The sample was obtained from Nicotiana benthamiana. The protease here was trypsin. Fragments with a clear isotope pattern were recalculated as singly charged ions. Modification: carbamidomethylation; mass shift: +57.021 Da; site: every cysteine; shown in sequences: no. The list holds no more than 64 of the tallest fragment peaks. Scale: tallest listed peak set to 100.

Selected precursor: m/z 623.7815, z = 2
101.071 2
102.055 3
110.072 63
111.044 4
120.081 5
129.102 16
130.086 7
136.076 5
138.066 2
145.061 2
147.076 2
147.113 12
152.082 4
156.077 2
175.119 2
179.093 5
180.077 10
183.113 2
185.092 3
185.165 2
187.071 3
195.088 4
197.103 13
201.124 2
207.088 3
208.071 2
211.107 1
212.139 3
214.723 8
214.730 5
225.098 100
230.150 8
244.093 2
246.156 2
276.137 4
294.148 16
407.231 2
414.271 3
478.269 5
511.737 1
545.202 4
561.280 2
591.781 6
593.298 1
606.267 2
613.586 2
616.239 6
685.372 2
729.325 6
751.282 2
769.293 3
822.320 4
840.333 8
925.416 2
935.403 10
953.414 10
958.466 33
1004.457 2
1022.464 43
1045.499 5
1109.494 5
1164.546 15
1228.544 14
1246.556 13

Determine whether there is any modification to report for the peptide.
Yes, specifically oxidation on M10.

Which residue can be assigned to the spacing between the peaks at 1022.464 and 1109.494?
The distance between the peaks is 87.030, which fits the residue mass of serine (S), 87.032.

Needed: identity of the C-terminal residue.
Lysine, K.

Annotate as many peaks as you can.
y1 +K	147.113
y2 +M[+15.9949]	294.148
y3 +I	407.231
y4 +A	478.269
y5 +D	593.298
y8 +TCA	925.416
y9 +P	1022.464
y9++	511.737
y10 +S	1109.494
b2 +HS	225.098
b7	769.293
b8 +A	840.333
b9 +I	953.414
y1-H2O	129.102
y1-NH3	130.086
y2-CH4SO	230.150
y2-H2O	276.137
y4-CH4SO	414.271
y9-CH4SO	958.466
y9-H2O	1004.457
y10-CH4SO	1045.499
b2-H2O	207.088
b7-H2O	751.282
b8-H2O	822.320
b9-H2O	935.403
a2	197.103
p-CH4SO++	591.781
p	1246.556
SP internal	185.092
AD internal	187.071
PTCAD internal	545.202
PTCADA internal	616.239
H immonium	110.072

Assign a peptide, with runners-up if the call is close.
HSPTCADAIM[+15.9949]K - 99%

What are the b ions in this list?
b2, b7, b8 and b9.

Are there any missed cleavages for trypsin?
There are none.